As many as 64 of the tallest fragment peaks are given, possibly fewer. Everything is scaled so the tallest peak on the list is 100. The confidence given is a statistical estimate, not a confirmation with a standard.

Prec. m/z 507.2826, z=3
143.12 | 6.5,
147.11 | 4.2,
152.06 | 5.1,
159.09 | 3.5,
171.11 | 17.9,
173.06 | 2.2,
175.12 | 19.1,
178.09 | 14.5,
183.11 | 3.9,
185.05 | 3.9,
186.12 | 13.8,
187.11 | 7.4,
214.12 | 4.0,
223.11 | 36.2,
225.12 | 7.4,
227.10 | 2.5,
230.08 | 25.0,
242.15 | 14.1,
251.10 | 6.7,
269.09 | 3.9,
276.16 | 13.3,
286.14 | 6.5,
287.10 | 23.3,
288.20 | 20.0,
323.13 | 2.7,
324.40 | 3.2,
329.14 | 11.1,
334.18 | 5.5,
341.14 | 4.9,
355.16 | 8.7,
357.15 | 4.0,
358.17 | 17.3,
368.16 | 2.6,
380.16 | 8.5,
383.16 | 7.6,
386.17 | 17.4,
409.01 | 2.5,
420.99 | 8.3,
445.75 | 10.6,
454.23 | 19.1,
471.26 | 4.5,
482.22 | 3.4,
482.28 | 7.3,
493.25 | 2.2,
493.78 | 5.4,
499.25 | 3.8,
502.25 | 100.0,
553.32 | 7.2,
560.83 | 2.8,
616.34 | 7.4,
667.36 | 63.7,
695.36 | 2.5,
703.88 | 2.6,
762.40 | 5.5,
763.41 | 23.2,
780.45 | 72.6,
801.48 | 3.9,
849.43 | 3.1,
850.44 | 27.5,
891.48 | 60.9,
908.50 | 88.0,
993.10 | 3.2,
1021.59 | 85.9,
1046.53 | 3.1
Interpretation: LGDNVIQINAH(+57.02)LR
Estimated confidence: 0.90
Modified residues: carbamidomethylation on H11
Elemental formula: C65H110N22O20
Theoretical neutral mass: 1518.8267 Da
Mass error: -0.5 ppm
Intensity explained: 61%
Bonds covered: 12 of 12
Source protein: Histone 24 (his-24, P10771)
Residues: 73-85
Protein's organism: Caenorhabditis elegans
Order not fixed by the main ion series: none
Peaks accounted for:
175.12 → y1
288.20 → y2
482.28 → y3
553.32 → y4
667.36 → y5
334.18 → y5++
780.45 → y6
908.50 → y7
1021.59 → y8
560.83 → y9++
703.88 → y12++
171.11 → b2
286.14 → b3
499.25 → b5
891.48 → y7-NH3
695.36 → y12-NH3++
383.16 → b4-NH3
482.22 → b5-NH3
143.12 → a2
471.26 → a5
173.06 → internal GD
186.12 → internal NV-CO
214.12 → internal NV
230.08 → internal DN
242.15 → internal IQ
287.10 → internal GDN
329.14 → internal DNV
386.17 → internal GDNV
493.25 → internal INAH(+57.02)

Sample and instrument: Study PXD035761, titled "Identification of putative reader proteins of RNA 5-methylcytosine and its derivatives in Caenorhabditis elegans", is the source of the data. Sample organism: Caenorhabditis elegans. Digestion: trypsin. Which instrument? Q Exactive. Note that fragments of known charge are reported as if singly charged.